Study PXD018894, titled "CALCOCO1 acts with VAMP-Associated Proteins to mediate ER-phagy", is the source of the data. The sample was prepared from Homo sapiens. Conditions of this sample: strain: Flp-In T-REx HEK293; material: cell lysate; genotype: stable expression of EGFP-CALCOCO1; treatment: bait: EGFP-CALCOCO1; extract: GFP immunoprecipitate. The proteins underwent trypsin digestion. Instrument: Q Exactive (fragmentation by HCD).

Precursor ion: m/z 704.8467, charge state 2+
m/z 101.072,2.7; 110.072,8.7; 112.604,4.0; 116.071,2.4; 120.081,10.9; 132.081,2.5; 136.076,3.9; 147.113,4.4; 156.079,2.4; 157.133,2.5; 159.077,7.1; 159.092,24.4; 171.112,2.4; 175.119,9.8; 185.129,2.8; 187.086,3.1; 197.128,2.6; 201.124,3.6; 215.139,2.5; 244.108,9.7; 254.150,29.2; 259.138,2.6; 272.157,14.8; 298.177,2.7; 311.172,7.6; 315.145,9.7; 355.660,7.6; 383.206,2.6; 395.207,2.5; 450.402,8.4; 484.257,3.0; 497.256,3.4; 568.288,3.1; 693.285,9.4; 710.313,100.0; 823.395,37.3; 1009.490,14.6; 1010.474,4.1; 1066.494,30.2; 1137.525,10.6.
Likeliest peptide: ASLAGWLPSSM(diox)TR [very likely, 85%]; anything else [long shot, 15%]
Modifications: dioxidation on M11
Calculated monoisotopic mass: 1407.6816 Da
Bond coverage: 7 of 12
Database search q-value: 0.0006
Source protein: Transcription initiation factor TFIID subunit 1 (TAF1, P21675)
Position in protein: 452-464
Taxon: Homo sapiens
Precursor neutral mass: 1407.679 Da
What each peak is:
internal LA-CO	157.133
b2	159.077
immonium W	159.092
y1	175.119
internal LA	185.129
internal SL	201.124
internal GW	244.108
b3-H2O	254.150
y2-NH3	259.138
b3	272.157
internal LPS	298.177
internal AGW	315.145
y6 2+	355.660
internal WLPS	484.257
b6-H2O	568.288
y6-NH3	693.285
y6	710.313
y7	823.395
y8	1009.490
y9	1066.494
y10	1137.525